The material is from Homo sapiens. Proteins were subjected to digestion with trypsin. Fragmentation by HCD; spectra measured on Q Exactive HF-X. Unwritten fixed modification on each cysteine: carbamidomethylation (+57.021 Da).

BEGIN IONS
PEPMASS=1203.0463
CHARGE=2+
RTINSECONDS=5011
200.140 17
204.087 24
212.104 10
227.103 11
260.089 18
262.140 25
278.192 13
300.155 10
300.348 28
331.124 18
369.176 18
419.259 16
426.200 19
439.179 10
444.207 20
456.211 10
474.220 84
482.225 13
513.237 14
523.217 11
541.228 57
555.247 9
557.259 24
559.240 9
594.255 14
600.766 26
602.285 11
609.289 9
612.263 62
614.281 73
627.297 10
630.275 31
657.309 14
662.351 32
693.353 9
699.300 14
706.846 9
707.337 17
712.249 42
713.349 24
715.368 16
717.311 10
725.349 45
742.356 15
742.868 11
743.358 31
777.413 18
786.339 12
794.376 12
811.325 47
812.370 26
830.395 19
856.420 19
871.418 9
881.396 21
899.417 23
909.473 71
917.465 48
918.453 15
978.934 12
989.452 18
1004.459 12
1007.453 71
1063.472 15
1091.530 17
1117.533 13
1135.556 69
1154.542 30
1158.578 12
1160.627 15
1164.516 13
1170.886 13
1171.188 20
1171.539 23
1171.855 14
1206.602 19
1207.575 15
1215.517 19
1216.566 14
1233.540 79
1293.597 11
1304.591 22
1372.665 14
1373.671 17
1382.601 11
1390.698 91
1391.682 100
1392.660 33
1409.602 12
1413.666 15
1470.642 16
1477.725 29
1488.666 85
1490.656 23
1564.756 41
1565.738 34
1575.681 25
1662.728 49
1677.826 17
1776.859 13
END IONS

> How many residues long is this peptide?
24 residues in total.

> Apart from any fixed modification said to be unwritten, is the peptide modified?
Yep: phosphorylation on T20.

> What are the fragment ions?
ion	m/z
y2 +DK	262.140
y4 +PD	474.220
y6 +GT[Phospho]	712.249
y7 +V	811.325
y9 +PV	1007.453
y11 +PE	1233.540
y12 +A	1304.591
y14 +PS	1488.666
y15 +S	1575.681
y16 +S	1662.728
b3 +EGL	300.155
b5 +SG	444.207
b6 +D	559.240
b7 +A	630.275
b8 +L	743.358
b9 +S	830.395
y4-H2O	456.211
y5-H3PO4	557.259
y6-H3PO4	614.281
y7-H3PO4	713.349
y9-H3PO4	909.473
y11-H3PO4	1135.556
y11-H2O	1215.517
y12-H3PO4	1206.602
y14-H3PO4	1390.698
y14-H2O	1470.642
y15-H3PO4	1477.725
y16-H3PO4	1564.756
y17-H3PO4	1677.826
b4-H2O	369.176
b5-H2O	426.200
b6-H2O	541.228
b7-H2O	612.263
b8-H2O	725.349
b9-H2O	812.370
b10-H2O	899.417
b13-H2O	1154.542
a8	715.368
internal PE	227.103
internal SGD	260.089
internal SGDA	331.124
internal PSAPE	482.225

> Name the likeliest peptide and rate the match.
EGLSGDALSSPSAPEPVVGT[Phospho]PDDK
ID confidence: firm, 99%

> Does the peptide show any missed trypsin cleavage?
None.

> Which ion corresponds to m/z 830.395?
m/z 830.395 represents b9, namely the first 9 residues (EGLSGDALS), charge 1+.